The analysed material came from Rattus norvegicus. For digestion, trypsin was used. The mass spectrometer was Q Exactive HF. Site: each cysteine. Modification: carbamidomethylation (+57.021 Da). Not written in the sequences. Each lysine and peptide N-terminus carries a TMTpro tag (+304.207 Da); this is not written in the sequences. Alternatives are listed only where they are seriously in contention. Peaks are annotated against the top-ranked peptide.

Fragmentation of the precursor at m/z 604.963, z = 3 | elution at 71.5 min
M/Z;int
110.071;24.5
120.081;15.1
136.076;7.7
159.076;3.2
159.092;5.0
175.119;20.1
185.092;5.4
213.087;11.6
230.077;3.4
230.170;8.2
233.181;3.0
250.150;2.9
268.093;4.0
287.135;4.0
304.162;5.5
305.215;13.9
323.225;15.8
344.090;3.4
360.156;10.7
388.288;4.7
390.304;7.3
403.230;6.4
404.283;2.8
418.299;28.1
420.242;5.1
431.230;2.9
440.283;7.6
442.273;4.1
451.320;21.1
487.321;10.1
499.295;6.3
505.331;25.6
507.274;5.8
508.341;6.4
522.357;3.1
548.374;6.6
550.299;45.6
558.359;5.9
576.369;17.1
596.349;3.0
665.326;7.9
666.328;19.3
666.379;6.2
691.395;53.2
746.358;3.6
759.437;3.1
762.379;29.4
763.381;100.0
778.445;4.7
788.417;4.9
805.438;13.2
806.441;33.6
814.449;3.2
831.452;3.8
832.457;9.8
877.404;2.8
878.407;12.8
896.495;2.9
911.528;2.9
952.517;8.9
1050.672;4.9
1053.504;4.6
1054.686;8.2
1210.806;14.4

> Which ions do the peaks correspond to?
175.119 y1 +R; 304.162 y2 +E; 403.230 y3 +V; 550.299 y4 +F; 665.326 y5 +D; 762.379 y6 +P; 877.404 y7 +D; 418.299 b1 +L; 505.331 b2 +S; 576.369 b3 +A; 691.395 b4 +D; 805.438 b5 +N; 287.135 y2-NH3; 487.321 b2-H2O; 558.359 b3-H2O; 788.417 b5-NH3; 390.304 a1; 548.374 a3; 159.076 int SA; 185.092 int DP-CO; 213.087 int DP; 230.077 int DN; 360.156 int PDF; 120.081 imm(F); 305.215 intact tag

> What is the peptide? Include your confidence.
1. LSADNMDPDFVER (99%)

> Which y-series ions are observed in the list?
y1, y2, y3, y4, y5, y6 and y7.

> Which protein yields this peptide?
Sorting nexin-4 (Snx4, A0A8I6AAD8), residues 141 to 153 (other genes whose proteins hold it: 1).